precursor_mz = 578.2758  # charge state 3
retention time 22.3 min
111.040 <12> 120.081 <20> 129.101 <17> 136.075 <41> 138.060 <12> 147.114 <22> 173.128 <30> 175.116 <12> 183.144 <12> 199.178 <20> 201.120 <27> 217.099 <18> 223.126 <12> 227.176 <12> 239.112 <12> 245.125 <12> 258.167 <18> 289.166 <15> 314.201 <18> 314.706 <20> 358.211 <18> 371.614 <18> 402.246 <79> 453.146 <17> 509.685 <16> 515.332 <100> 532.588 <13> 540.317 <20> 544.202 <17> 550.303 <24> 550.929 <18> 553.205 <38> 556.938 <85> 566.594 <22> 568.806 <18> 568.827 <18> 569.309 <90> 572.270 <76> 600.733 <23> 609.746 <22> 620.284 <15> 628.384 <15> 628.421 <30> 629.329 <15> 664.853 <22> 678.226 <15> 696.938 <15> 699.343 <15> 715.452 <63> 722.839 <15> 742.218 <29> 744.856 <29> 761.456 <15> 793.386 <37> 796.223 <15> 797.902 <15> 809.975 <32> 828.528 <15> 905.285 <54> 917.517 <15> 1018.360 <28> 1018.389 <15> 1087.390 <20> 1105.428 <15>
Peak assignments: y1 +R 175.116; y2 +N 289.166; y3 +L 402.246; y4 +I 515.332; y4++ 258.167; y5 +L 628.421; y5++ 314.706; y6 +S 715.452; y7 +L 828.528; y10++ +ED(+21.98)Y 629.329; y11++ +A 664.853; y12++ +C(+57.02) 744.856; y13++ +P 793.386; b6 742.218; b7 +Y 905.285; b8 +L 1018.360; b9-H2O 1087.390; a2 217.099; precursor-CH4SO+++ 556.938; precursor-H2O+++ 572.270; int. LI 227.176; imm. Y 136.075
Candidate peptides:
#1 M(+15.99)PC(+57.02)AEDYLSLILNR with a sodium ion in place of a proton (+21.982 Da); the site is not settled 90%
Measured neutral mass: 1731.806 Da

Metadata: Protease used: trypsin. The spectra were recorded with HCD fragmentation.